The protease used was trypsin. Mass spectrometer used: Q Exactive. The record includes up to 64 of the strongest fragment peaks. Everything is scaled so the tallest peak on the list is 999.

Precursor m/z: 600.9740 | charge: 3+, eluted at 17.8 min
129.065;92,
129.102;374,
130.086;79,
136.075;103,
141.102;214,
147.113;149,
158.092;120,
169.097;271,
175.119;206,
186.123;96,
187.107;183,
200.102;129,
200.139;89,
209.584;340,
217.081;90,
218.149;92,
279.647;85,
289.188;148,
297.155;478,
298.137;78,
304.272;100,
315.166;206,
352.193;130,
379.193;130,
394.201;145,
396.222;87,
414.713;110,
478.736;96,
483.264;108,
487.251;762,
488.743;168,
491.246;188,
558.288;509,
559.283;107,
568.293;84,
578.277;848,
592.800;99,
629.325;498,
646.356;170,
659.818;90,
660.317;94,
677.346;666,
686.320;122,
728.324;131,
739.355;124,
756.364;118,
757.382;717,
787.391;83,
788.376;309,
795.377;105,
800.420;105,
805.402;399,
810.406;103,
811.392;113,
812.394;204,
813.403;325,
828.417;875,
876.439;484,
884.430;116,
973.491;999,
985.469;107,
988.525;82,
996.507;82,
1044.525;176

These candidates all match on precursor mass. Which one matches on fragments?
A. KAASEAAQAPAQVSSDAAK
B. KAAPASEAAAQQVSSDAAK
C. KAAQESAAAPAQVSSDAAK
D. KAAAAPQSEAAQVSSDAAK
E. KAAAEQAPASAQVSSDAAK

The answer is A, KAASEAAQAPAQVSSDAAK. How many b and y ions does each candidate match? 21 for A, 9 for B, 18 for C, 10 for D and 10 for E.

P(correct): 99%
Identified fragments: y(10) 973.491; b(9) 828.417; y(6) 578.277; b(5) 487.251; b(8) 757.382; y(7) 677.346; b(6) 558.288; b(7) 629.325; y(9) 876.439; internal-QAP 297.155; y(8) 805.402; y(1)-H2O 129.102; y(8)-NH3 788.376; internal-AP 169.097; internal-AP-CO 141.102; b(7)++ 315.166; y(5) 491.246; internal-VS 187.107; y(11) 1044.525; y(1) 147.113; y(3) 289.188; y(8)-H2O++ 394.201; b(8)++ 379.193; internal-AQ 200.102; b(9)-NH3 811.392; b(9)++ 414.713; a(9) 800.420; b(9)-H2O 810.406; y(10)-NH3++ 478.736; y(7)-NH3 660.317; y(2) 218.149; internal-SE 217.081; b(2) 200.139; internal-PAQV 396.222; b(6)++ 279.647; y(8)-H2O 787.391; b(11) 996.507; y(1)-NH3 130.086